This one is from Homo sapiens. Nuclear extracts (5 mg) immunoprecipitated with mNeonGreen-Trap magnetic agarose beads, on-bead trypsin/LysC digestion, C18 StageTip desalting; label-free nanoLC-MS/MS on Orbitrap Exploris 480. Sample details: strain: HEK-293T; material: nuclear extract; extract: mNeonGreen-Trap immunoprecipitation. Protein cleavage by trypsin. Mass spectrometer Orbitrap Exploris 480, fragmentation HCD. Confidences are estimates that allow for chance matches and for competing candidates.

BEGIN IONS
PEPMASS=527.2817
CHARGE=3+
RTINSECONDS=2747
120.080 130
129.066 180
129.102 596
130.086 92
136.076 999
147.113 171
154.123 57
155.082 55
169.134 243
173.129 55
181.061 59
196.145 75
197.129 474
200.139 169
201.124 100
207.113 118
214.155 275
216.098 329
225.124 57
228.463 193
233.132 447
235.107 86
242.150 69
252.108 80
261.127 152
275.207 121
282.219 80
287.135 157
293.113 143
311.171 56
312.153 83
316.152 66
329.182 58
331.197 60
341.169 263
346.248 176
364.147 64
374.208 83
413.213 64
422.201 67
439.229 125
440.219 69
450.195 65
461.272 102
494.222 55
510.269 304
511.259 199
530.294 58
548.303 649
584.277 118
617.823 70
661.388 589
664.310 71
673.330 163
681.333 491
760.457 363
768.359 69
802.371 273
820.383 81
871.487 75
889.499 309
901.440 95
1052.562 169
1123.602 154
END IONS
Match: QISQAYEVLSDAKK, firm
Molecular formula: C69H114N18O24 | Precursor mass error: -1.3 ppm | Matched intensity: 67% | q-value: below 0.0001 | Source protein: DnaJ homolog subfamily A member 1 (DNAJA1, P31689) | Position in protein: 47-60 | Protein's organism: Homo sapiens | Order taken from the database: Q1-I2
Assignments:
147.113 y1+
275.207 y2+
346.248 y3+
461.272 y4+
548.303 y5+
661.388 y6+
331.197 y6++
760.457 y7+
889.499 y8+
1052.562 y9+
1123.602 y10+
242.150 b2+
329.182 b3+
820.383 b7+
129.102 y1-H2O+
130.086 y1-NH3+
530.294 y5-H2O+
871.487 y8-H2O+
617.823 y11-NH3++
225.124 b2-NH3+
311.171 b3-H2O+
312.153 b3-NH3+
439.229 b4-H2O+
440.219 b4-NH3+
510.269 b5-H2O+
673.330 b6-H2O+
802.371 b7-H2O+
901.440 b8-H2O+
214.155 a2+
173.129 internal IS-CO
200.139 internal AK
201.124 internal IS
207.113 internal AY-CO
216.098 internal SQ
235.107 internal AY
287.135 internal SQA
293.113 internal YE
316.152 internal LSD
364.147 internal AYE
136.076 imm(Y)